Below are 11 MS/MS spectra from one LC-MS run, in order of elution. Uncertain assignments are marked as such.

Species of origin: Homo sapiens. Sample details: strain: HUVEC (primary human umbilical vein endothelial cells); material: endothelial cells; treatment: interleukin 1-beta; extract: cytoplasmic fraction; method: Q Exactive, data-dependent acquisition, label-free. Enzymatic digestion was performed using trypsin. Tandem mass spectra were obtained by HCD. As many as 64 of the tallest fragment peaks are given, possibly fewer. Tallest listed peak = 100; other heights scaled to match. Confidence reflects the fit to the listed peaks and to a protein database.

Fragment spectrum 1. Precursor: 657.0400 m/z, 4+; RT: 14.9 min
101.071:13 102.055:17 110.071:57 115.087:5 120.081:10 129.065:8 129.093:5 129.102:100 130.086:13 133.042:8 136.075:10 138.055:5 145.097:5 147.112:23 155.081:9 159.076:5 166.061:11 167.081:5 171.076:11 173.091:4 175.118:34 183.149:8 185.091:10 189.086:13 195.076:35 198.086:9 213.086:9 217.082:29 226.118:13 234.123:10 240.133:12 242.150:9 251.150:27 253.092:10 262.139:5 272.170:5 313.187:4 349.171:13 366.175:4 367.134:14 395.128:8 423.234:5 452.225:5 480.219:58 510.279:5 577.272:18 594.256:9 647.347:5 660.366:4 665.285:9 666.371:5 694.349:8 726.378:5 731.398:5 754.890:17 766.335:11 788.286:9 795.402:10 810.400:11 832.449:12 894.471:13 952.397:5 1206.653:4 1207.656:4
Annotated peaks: y1-18 (129.10), b4 (480.22), imm H (110.07), b2 (251.15), y1 (147.11), b5 (577.27), imm E (102.06), internal HDN (367.13), y3 (349.17), y1-17 (130.09), y7 (766.34), y6 (665.29), y5 (594.26), a4 (452.23), y2 (262.14), y9 (952.40), b3 (366.18)
Potential peptides:
1. LHDNPLTDEN(+0.98)KEHEADTANMSDK: 85%
2. LHDN(+0.98)PLTDENKEHEADTANMSDK: 10%
These differ only in where the modification sits.
Theoretical neutral mass: 2624.1297 Da | Mass error: +0.5 ppm | Explained intensity: 46% | Organism: Homo sapiens | Neutral mass: 2624.131 Da

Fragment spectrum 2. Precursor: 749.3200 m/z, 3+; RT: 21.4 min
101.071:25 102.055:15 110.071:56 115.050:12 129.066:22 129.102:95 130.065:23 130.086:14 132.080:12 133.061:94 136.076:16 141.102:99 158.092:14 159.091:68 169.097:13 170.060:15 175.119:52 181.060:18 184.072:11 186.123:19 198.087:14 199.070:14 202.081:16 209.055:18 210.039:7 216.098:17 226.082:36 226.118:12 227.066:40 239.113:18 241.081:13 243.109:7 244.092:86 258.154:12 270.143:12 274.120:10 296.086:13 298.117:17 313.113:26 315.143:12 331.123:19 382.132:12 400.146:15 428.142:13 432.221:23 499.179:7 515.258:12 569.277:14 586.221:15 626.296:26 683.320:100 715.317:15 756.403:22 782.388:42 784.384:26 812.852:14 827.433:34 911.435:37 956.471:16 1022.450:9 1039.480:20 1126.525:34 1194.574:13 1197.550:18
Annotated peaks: y6 (683.32), b2 (244.09), imm W (159.09), imm H (110.07), y1 (175.12), y7 (782.39), b2-17 (227.07), y8 (911.44), b2-18 (226.08), y10 (1126.53), b3-18 (313.11), y5 (626.30), imm Q (101.07), y3 (432.22), y9 (1039.48), b3 (331.12), y11 (1197.55), a2 (216.10), internal NS (202.08), b4-18 (400.15), imm E (102.06), b5-18 (586.22), y1-17 (158.09), y15-17^2 (812.85), y4 (569.28), internal GG (115.05), internal WQ (315.14), internal NS-18 (184.07), internal SW (274.12), y9-17 (1022.45), internal QN (243.11)
Potential peptides:
1. DQSSWQNSDASQEVGGHQER with an M+1 precursor: 75%
2. DQSSWQN(+0.98)SDASQEVGGHQER: 10%
3. DQSSWQ(+0.98)NSDASQEVGGHQER: 5%
Organism: Homo sapiens | Neutral mass: 2244.938 Da (M+1 peak)

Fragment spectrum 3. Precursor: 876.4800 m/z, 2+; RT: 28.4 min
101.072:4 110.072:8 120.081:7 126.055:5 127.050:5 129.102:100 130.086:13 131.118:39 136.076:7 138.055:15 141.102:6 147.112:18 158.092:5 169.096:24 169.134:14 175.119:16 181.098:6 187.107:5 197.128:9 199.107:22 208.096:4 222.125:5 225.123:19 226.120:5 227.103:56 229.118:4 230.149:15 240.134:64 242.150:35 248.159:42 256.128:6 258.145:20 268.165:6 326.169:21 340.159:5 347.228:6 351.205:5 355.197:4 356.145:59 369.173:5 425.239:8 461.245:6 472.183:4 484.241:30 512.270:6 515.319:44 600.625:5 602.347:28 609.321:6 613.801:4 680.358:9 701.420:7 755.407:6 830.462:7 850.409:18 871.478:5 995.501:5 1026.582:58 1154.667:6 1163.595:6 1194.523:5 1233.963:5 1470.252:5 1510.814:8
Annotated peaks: y1-18 (129.10), internal PEE (356.15), y10 (1026.58), y5 (515.32), y2 (248.16), b2 (242.15), internal PEEK (484.24), y6 (602.35), internal PVE (326.17), b2-17 (225.12), y1 (147.11), y2-18 (230.15), y1-17 (130.09), internal PEEKPV (680.36), internal PVEV (425.24), y7 (701.42), y8 (830.46), internal PVEVS (512.27), y3 (347.23), internal PVEVSP (609.32), internal SPA (256.13), internal PAV (268.17), y14^2 (755.41), y11 (1154.67), internal EKP (355.20), imm Q (101.07)
Potential peptides:
1. IQPEEKPVEVSPAVTK with an M+1 precursor: 90%
Theoretical neutral mass: 1749.9513 Da | Explained intensity: 56% | Organism: Homo sapiens | Neutral mass: 1750.945 Da (M+1 peak)

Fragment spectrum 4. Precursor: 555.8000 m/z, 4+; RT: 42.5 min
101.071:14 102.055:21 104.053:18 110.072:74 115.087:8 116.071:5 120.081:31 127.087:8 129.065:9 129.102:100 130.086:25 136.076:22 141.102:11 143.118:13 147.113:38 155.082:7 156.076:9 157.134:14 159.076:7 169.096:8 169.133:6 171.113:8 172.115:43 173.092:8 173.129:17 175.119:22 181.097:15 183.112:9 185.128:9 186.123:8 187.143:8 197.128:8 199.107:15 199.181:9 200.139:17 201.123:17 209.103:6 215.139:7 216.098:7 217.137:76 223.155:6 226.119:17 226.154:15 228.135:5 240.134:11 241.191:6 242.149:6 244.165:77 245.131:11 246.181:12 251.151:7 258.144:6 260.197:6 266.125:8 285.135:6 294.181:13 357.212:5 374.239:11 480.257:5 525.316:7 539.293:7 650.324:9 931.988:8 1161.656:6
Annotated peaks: y1-18 (129.10), a2 (217.14), imm H (110.07), y1 (147.11), imm F (120.08), y1-17 (130.09), imm E (102.06), imm M (104.05), imm Q (101.07), y2 (246.18), b2 (245.13), internal ISG-18 (240.13), y17^2 (931.99), internal ISG (258.14), y10 (1161.66), y3-18 (357.21)
Potential peptides:
1. MIISGTTAHFSSKDKLQEVK: 90%
Theoretical neutral mass: 2219.1620 Da | Mass error: +4.0 ppm | Explained intensity: 44% | Organism: Homo sapiens | Neutral mass: 2219.171 Da

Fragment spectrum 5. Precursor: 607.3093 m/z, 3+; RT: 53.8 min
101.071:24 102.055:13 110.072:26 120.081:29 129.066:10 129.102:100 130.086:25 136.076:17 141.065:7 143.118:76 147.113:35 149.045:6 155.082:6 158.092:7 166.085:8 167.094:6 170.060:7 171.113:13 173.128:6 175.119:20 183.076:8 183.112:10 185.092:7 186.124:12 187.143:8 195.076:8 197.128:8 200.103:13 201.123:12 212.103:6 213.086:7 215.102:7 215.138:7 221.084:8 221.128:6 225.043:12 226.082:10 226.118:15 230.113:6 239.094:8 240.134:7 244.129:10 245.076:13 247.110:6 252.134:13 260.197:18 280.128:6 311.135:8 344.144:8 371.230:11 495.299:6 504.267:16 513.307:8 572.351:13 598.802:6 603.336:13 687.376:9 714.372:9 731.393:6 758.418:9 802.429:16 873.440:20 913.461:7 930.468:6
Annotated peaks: y1-18 (129.10), a2 (143.12), y1 (147.11), y1-17 (130.09), imm Q (101.07), y15-17^2 (873.44), y2 (260.20), y4 (504.27), y7 (802.43), y5 (603.34), b2 (171.11), imm E (102.06), y3-18 (371.23), y6-17 (714.37), b5 (513.31), internal VDE (344.14), y8-17 (913.46), y6 (731.39)
Potential peptides:
1. GLDKVM(+15.99)ETQAQVDELK: 99%
Theoretical neutral mass: 1818.9033 Da | Mass error: +1.5 ppm | Explained intensity: 49% | Organism: Homo sapiens | Neutral mass: 1818.906 Da

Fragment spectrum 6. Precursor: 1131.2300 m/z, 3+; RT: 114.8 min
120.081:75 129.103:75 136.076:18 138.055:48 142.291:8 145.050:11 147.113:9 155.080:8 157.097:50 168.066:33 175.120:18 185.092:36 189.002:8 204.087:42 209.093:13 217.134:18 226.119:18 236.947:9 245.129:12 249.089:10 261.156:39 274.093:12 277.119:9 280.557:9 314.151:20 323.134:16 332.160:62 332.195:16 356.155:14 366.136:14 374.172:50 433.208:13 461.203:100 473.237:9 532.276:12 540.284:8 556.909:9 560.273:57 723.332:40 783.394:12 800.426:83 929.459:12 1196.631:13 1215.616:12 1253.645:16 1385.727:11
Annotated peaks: b4 (461.20), y8 (800.43), imm F (120.08), y1-18 (129.10), b3 (332.16), b5 (560.27), internal PFE (374.17), a2 (157.10), b6 (723.33), y2 (261.16), b2 (185.09), b3-18 (314.15), internal PF-28 (217.13), imm Y (136.08), y3 (332.20), y13 (1253.65), internal PSGN (356.16), y12 (1196.63), a4 (433.21), a5 (532.28), y9 (929.46), internal PF (245.13), y8-17 (783.39), internal FE (277.12), y1 (147.11), internal PFEV (473.24), internal GP (155.08)
Potential peptides:
1. SPFEVYVDKSQGDASKVTAQGPGLEPSGNIANK with an M+1 precursor: 60%
2. SPFEVYVDKSQGDASKVTAQ(+0.98)GPGLEPSGNIANK: 20%
3. SPFEVYVDKSQ(+0.98)GDASKVTAQGPGLEPSGNIANK: 10%
Organism: Homo sapiens | Neutral mass: 3390.668 Da (M+1 peak)

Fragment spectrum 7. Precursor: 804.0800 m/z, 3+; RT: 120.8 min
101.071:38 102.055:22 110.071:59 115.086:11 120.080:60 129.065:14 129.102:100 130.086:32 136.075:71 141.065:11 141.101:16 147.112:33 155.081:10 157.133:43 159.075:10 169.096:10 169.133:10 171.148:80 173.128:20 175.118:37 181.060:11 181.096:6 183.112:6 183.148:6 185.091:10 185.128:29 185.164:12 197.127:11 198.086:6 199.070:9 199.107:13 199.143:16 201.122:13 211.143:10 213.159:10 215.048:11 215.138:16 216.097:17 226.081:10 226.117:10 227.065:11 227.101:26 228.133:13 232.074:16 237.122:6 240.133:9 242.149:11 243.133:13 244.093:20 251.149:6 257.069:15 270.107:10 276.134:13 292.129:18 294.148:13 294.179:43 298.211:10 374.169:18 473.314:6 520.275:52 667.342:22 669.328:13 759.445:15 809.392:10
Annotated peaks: y1-18 (129.10), a2 (171.15), imm Y (136.08), imm F (120.08), imm H (110.07), y4 (520.28), y2 (294.18), imm Q (101.07), y1 (147.11), y1-17 (130.09), y5 (667.34), imm E (102.06), internal FPE (374.17), b2 (199.14)
Potential peptides:
1. VVQDTYQIM(+15.99)KVEGHVFPEFK: 90%
Theoretical neutral mass: 2409.2039 Da | Mass error: +5.9 ppm | Explained intensity: 50% | Organism: Homo sapiens | Neutral mass: 2409.218 Da

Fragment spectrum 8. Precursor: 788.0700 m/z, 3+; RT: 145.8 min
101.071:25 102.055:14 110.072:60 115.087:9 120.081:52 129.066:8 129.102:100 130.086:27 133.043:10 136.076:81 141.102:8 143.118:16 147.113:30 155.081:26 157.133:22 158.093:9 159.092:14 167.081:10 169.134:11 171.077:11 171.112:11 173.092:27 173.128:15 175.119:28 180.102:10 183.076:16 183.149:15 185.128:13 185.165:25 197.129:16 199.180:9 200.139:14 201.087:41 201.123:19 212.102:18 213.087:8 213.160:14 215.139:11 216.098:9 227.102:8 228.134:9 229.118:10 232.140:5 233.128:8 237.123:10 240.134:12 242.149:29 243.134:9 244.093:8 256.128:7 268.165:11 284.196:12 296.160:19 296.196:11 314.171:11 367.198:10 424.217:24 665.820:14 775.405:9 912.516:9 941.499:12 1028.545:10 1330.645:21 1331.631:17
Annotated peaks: y1-18 (129.10), imm Y (136.08), b2 (201.09), y1 (147.11), internal LAG (242.15), a2 (173.09), y1-17 (130.09), imm Q (101.07), b5-18 (424.22), y11 (1330.65), b3-18 (296.16), b2-18 (183.08), imm W (159.09), y11^2 (665.82), a1 (102.06), internal GLL (284.20), b3 (314.17), b4-18 (367.20), y6 (775.41)
Potential peptides:
1. EALAGLLVTYPNSQEAENWKK with an M+1 precursor: 30%
2. EALAGLLVTYPN(+0.98)SQEAENWKK: 30%
3. EALAGLLVTYPNSQ(+0.98)EAENWKK: 25%
Organism: Homo sapiens | Neutral mass: 2361.188 Da (M+1 peak)

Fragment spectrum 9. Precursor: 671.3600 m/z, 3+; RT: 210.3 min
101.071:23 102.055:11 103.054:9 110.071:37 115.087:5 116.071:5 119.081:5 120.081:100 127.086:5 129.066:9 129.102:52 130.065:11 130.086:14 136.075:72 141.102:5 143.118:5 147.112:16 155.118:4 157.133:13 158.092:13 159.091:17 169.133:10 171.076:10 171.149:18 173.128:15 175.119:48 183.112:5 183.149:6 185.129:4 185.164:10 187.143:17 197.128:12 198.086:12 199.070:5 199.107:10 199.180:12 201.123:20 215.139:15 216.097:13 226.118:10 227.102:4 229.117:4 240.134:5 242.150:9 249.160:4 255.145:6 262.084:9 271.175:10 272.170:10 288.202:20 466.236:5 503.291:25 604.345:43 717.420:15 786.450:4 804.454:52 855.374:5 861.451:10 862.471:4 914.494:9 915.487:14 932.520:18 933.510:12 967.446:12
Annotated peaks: imm Y (136.08), y7 (804.45), y1 (175.12), y5 (604.35), y4 (503.29), imm Q (101.07), y2 (288.20), y8 (932.52), y6 (717.42), y8-17 (915.49), y1-17 (158.09), b8 (967.45), y2-17 (271.18), b2 (262.08), y8-18 (914.49), y7-18 (786.45)
Potential peptides:
1. TC(+57.02)DKVYSLIQSLTSQIR: 90%
Theoretical neutral mass: 2011.0408 Da | Mass error: +8.6 ppm | Explained intensity: 39% | Organism: Homo sapiens | Neutral mass: 2011.058 Da

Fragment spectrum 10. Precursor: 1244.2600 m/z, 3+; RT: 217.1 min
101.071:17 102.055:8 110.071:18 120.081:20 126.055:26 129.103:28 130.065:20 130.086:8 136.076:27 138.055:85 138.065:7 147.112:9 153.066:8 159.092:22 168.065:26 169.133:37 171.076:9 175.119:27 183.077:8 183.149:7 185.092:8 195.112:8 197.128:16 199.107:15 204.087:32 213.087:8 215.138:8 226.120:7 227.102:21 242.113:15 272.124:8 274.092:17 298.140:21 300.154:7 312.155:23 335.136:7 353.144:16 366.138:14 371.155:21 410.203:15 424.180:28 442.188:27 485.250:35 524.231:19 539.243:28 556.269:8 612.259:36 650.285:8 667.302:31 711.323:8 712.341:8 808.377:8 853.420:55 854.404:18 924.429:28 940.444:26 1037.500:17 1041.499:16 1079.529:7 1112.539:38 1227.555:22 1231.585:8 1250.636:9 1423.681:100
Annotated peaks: y13 (1423.68), y7 (853.42), y10 (1112.54), y3 (485.25), internal PPSQEQ (667.30), internal PPSQE (539.24), y1 (175.12), imm Y (136.08), b5-18 (442.19), y8 (940.44), internal PVD (312.16), y11 (1227.56), imm W (159.09), internal PEA (298.14), b4-18 (371.16), imm F (120.08), internal PEAPE (524.23), imm Q (101.07), y9 (1041.50), internal PPSQ (410.20), a1 (102.06), internal VGD (272.12), y13^2 (712.34), b2-18 (183.08)
Potential peptides:
1. EASTAVSTPEAPEPPSQEQWAIPVDATSPVGDFYR with an M+1 precursor: 60%
2. something else: 40%
Neutral mass: 3729.758 Da (M+1 peak)

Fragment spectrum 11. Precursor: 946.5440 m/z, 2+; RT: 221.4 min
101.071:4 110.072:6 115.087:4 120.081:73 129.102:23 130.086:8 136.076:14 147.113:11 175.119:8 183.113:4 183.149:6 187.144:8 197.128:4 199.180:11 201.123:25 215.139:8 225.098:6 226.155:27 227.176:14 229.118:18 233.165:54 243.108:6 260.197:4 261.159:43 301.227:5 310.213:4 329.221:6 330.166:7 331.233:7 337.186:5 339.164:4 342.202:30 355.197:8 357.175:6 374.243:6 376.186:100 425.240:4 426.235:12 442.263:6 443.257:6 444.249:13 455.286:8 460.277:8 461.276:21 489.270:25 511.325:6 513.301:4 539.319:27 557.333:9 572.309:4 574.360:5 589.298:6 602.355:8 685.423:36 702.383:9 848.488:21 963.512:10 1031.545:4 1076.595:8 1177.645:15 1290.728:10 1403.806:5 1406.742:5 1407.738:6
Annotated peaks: b3 (376.19), imm F (120.08), a2 (233.17), b2 (261.16), y6 (685.42), internal LDI (342.20), internal PK (226.16), internal PKEAL (539.32), b4 (489.27), internal LD-28 (201.12), y1-18 (129.10), a4 (461.28), y7 (848.49), internal LD (229.12), y10 (1177.65), imm Y (136.08), internal IL (227.18), internal PKEA (426.24), internal IL-28 (199.18), y1 (147.11), y11 (1290.73), y8 (963.51), y4 (460.28), b5 (602.36), internal LDIL (455.29), internal LT (215.14), internal PKE (355.20), y1-17 (130.09), internal LT-28 (187.14), y9 (1076.60), internal TLD (330.17), y3 (331.23), y4-18 (442.26), y12 (1403.81), a5 (574.36), internal PKE-18 (337.19), internal LT-18 (197.13), y2 (260.20)
Potential peptides:
1. FLDILLTLDYPKEALK: 99%
Theoretical neutral mass: 1891.0707 Da | Mass error: +1.5 ppm | Explained intensity: 83% | Organism: Homo sapiens | Neutral mass: 1891.073 Da